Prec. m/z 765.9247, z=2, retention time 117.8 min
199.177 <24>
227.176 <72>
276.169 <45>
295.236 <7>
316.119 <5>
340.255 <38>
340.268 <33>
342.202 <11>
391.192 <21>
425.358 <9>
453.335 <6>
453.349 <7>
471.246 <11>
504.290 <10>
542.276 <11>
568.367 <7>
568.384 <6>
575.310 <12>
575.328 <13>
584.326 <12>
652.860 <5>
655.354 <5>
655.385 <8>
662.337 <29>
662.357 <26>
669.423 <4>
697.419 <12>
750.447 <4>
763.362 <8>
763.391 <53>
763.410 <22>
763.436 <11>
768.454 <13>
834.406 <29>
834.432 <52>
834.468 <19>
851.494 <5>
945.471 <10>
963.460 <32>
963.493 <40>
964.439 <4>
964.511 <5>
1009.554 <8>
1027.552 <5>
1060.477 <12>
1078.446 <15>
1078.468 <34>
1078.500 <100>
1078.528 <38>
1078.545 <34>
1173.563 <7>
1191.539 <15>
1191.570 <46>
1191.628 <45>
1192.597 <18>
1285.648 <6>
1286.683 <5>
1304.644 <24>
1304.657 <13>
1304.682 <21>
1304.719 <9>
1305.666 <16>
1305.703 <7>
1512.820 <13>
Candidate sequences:
  LLLLDEATSALDTR	99%
Error: +3.1 ppm | Matched intensity: 54% | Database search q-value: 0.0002
Interpreted peaks: y2 = 276.169 | y3 = 391.192 | y5 = 575.310 | y6 = 662.337 | y7 = 763.391 | y8 = 834.432 | y9 = 963.460 | y10 = 1078.500 | y11 = 1191.570 | y12 = 1304.657 | b2 = 227.176 | b3 = 340.255 | b4 = 453.349 | b5 = 568.367 | b6 = 697.419 | b7 = 768.454 | b10 = 1027.552 | y9-H2O = 945.471 | y10-H2O = 1060.477 | y11-H2O = 1173.563 | y12-H2O = 1286.683 | b7-H2O = 750.447 | b8-H2O = 851.494 | b10-H2O = 1009.554 | a2 = 199.177 | internal LLD = 342.202 | internal LLDE = 471.246 | y12 13C = 1305.666

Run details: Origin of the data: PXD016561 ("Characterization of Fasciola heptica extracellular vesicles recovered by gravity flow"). The biological material was derived from Fasciola hepatica. Conditions of this sample: material: extracellular vesicles from excretory-secretory products; time: adult stage, 5 h culture; extract: gravity flow dialysis isolation. Peptides were generated by digestion with trypsin.